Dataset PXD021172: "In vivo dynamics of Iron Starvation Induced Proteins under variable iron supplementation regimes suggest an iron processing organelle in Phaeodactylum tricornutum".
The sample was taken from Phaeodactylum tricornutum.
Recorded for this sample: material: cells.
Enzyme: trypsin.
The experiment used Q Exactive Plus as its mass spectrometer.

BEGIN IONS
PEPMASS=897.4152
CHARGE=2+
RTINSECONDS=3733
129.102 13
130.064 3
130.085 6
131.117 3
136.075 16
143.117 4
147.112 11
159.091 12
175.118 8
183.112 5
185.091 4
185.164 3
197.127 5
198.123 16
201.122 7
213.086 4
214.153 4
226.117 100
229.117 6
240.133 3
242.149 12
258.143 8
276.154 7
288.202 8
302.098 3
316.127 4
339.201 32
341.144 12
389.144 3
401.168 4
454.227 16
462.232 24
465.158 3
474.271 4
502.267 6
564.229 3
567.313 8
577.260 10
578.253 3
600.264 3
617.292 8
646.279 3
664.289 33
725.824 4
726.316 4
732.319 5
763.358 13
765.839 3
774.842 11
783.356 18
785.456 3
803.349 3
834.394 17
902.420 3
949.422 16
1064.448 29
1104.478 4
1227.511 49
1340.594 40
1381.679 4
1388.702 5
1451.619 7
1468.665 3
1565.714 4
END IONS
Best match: IDPQLYDDAVSDWEK, confident, 99%
Precursor mass error: +0.2 ppm | Intensity explained: 88% | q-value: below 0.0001 | From protein: Early light induced protein (LHL1, B7FNY6) | Protein positions: 38-52 | Protein's organism: Phaeodactylum tricornutum | Order taken from the database: I1-D2, P3-Q4
Labelled peaks:
129.10,y1-H2O
130.09,y1-NH3
136.08,Imm-Y
147.11,y1
159.09,Imm-W
185.09,DP-CO internal
198.12,PQ-CO internal
201.12,a2
213.09,DP internal
214.15,QL-CO internal
226.12,PQ internal
229.12,b2
242.15,QL internal
258.14,y2-H2O
276.15,y2
302.10,DDA internal
316.13,WE internal
339.20,PQL internal
341.14,DPQ internal
389.14,SDW internal
401.17,DDAV internal
454.23,b4
462.23,y3
465.16,YDDA internal
502.27,PQLY internal
567.31,b5
577.26,y4
617.29,PQLYD internal
646.28,y5-H2O
664.29,y5
725.82,y12-H2O^2
726.32,y12-NH3^2
732.32,PQLYDD internal
763.36,y6
774.84,y13-NH3^2
783.36,y13^2
834.39,y7
949.42,y8
1064.45,y9
1227.51,y10
1340.59,y11
1451.62,y12-NH3
1565.71,y13